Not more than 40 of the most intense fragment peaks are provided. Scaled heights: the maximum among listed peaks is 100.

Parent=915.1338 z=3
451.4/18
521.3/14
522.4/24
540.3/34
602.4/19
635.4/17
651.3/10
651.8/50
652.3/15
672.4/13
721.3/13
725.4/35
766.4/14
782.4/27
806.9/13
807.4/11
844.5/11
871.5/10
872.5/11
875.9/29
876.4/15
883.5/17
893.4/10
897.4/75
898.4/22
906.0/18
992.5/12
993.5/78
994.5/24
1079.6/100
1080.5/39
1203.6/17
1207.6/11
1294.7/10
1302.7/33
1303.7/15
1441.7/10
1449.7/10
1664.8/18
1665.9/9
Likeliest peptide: (+304.21)-EASDTGQPIVFSQPESDEAK(+304.21) (confidence 99%)
Elemental formula: C106[13C]14H189N25[15N]4O43
Precursor mass error: -1.8 ppm
From protein: Iron-sulfur cluster transfer protein NUBPL (NUBPL, Q8TB37)
Position in protein: 282-301
Interpreted peaks:
mz,ion
451.4,y1
522.4,y2
540.3,y7++
602.4,b9++
651.3,y3
651.8,b10++
721.3,y10++
725.4,b11++
766.4,y4
872.5,b14-H2O++
875.9,y13++
993.5,b7
994.5,b7 isotope
1079.6,y7
1080.5,y7 isotope
1203.6,b9
1207.6,y8
1294.7,y9
1302.7,b10
1303.7,b10 isotope
1441.7,y10
1449.7,b11
1664.8,b13
1665.9,b13 isotope

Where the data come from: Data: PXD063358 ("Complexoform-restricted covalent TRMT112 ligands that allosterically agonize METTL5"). Source organism: Homo sapiens. Chemical proteomic (activity-based protein profiling) study of bicyclopyrrolidine acrylamide stereoprobes to find proteins they engage stereoselectively in human cancer cells, leading to a TRMT112 ligand that acts only in the METTL5 complex. These runs are fractions of one TMT multiplex from protein-directed ABPP in Ramos cells pretreated with non-alkyne competitors or DMSO and then with stereomatched alkyne probes. The sample: strain: Ramos; material: cells; extract: streptavidin enrichment of probe-labelled proteins (protein-directed ABPP); method: TMT multiplex, MS3, Orbitrap; multiplexed conditions: DMSO or competitors FWG-1A, FWG-1B, FWG-2A, FWG-2B (50 µM, 3 h) followed by alkyne probes FWG-3A, FWG-3B, FWG-4A, FWG-4B (10 µM, 1 h); fraction: 04. The digestion used trypsin. Ion dissociation was performed by CID. Fragment masses are of low resolution, good to about 0.5 m/z.